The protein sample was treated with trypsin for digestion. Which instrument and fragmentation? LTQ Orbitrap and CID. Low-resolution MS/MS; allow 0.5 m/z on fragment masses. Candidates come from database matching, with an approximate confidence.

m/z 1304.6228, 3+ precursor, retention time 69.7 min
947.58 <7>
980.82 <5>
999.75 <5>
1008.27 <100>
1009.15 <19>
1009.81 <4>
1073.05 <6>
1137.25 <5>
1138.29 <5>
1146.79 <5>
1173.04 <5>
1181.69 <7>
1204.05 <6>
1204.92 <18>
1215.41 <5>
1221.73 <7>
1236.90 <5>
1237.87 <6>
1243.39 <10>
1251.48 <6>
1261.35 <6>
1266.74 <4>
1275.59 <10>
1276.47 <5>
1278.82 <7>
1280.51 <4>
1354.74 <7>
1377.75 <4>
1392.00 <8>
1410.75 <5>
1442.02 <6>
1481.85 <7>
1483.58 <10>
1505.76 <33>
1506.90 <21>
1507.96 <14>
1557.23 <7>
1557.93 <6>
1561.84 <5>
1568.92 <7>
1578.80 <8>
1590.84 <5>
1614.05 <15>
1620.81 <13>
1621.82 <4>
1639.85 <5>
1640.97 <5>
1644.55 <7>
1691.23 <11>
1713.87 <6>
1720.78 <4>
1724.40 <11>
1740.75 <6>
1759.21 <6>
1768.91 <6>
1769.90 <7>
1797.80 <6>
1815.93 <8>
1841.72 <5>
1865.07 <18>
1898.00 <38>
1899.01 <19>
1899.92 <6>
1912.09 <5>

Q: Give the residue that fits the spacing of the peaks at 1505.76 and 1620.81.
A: The gap equals 115.05 and corresponds to aspartate (D), which has a residue mass of 115.03.

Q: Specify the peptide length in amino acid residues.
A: It has 38 residues.

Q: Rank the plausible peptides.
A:
- SPPNAGYLVMVSHGASAEEPPSLDPVQSFSQEAVNSGR (confidence 0.99)

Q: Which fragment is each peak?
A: y19 2+ 1008.27, b19 1898.00, y14 1505.76, y14 isotope 1506.90, b19 isotope 1899.01, y15 1620.81, b33 2+ 1691.23, b29 2+ 1483.58, y35 2+ 1815.93, y27 2+ 1392.00, b18 isotope 1769.90, b15 1481.85, y11 1181.69, y9 947.58, b16 1568.92, b18 1768.91, y28 2+ 1442.02, y21 2+ 1137.25, b23 2+ 1146.79, b14 1410.75, b17 isotope 1640.97, b17 1639.85, b31 2+ 1590.84